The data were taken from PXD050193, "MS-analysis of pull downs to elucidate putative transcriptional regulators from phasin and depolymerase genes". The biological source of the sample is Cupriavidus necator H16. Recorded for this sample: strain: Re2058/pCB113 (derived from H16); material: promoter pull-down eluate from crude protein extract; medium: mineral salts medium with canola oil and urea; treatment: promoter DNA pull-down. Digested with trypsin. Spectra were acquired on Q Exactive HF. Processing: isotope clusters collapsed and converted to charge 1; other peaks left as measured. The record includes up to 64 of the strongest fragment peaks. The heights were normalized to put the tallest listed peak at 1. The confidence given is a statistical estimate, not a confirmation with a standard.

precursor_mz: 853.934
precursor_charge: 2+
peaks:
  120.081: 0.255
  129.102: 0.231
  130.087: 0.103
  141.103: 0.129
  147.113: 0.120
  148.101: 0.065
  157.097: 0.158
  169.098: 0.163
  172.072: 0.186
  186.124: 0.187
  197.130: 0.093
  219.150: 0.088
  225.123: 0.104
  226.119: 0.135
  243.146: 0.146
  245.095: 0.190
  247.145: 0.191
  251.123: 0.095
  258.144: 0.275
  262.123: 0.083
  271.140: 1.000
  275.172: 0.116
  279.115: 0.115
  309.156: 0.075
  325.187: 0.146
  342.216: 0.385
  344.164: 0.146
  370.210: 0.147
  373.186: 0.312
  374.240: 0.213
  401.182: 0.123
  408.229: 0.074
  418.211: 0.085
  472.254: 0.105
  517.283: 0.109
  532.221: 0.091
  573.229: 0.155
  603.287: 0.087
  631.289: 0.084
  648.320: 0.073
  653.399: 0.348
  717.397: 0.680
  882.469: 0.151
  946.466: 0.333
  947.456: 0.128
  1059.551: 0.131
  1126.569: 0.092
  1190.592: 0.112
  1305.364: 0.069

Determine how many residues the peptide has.
Residue count: 16.

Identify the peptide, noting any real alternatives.
VGNVFMIGGDPM(+15.99)VVQK (0.99)

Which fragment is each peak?
120.08 is immonium F; 129.10 is a(2); 130.09 is y(1)-NH3; 147.11 is y(1); 157.10 is b(2); 172.07 is internal GN; 219.15 is internal VF-CO; 243.15 is a(3); 245.10 is internal PM(+15.99); 247.15 is internal VF; 251.12 is internal FM-CO; 258.14 is y(2)-NH3; 271.14 is b(3); 275.17 is y(2); 279.12 is internal FM; 342.22 is a(4); 344.16 is internal PM(+15.99)V; 370.21 is b(4); 374.24 is y(3); 418.21 is internal GNVF; 631.29 is b(6)-NH3; 648.32 is b(6); 653.40 is y(6)-CH4SO; 717.40 is y(6); 882.47 is y(9)-CH4SO; 946.47 is y(9); 1059.55 is y(10); 1190.59 is y(11)

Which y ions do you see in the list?
y1, y2, y3, y6, y9, y10 and y11.

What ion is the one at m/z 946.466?
m/z 946.466, ion y(9), the last 9 residues (GGDPMVVQK), charge 1+.

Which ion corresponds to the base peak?
Peak at m/z 271.140, assigned b(3): the first 3 residues (VGN), charge 1+.

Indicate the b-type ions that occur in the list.
b2, b3, b4 and b6.